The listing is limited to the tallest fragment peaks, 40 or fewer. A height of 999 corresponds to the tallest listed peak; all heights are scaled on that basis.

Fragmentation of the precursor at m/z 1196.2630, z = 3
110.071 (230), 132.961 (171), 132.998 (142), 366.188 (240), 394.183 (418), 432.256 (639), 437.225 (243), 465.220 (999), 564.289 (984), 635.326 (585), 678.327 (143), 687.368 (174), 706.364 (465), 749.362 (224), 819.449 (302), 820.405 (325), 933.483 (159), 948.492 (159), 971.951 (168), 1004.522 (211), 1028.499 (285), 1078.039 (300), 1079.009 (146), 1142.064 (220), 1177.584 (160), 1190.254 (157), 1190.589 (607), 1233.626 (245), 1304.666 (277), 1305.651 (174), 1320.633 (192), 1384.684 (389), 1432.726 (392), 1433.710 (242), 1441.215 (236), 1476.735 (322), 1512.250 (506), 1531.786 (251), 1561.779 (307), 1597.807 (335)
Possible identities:
#1 AGQHAVAALEENNAGEAATHLVQATQALAAMDGISR (99%)
Modifications: none
Calculated mass: 3585.7594 Da
Mass error: +2.2 ppm
Share of listed intensity explained: 88%
Bond coverage: 18 of 35
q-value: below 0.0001
Protein match: Hyalurononglucosaminidase (Amuc_0052, B2ULA9)
Location: 508-543
Organism: Akkermansia muciniphila
Measured neutral mass: 3585.767 Da
Peak identities: 432.256 y(4), 678.327 y(6) +MD, 749.362 y(7) +A, 820.405 y(8) +A, 933.483 y(9) +L, 1004.522 y(10) +A, 1233.626 y(12) +TQ, 1304.666 y(13) +A, 1432.726 y(14) +Q, 1531.786 y(15) +V, 1384.684 y(27)^2, 1441.215 y(28)^2 +L, 1476.735 y(29)^2 +A, 1512.250 y(30)^2 +A, 1561.779 y(31)^2 +V, 394.183 b(4), 465.220 b(5) +A, 564.289 b(6) +V, 635.326 b(7) +A, 706.364 b(8) +A, 819.449 b(9) +L, 948.492 b(10) +E, 971.951 b(20)^2, 1028.499 b(21)^2 +L, 1078.039 b(22)^2 +V, 1142.064 b(23)^2 +Q, 1177.584 b(24)^2 +A, 366.188 a(4), 437.225 a(5), 1190.254 prec-18^3, 1190.589 prec-17^3, 110.071 immonium H

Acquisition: The specimen is from Akkermansia muciniphila ATCC BAA-835. Peptides were produced with trypsin as the protease. Peptides were fragmented with HCD and the spectra were recorded on Orbitrap Exploris 480.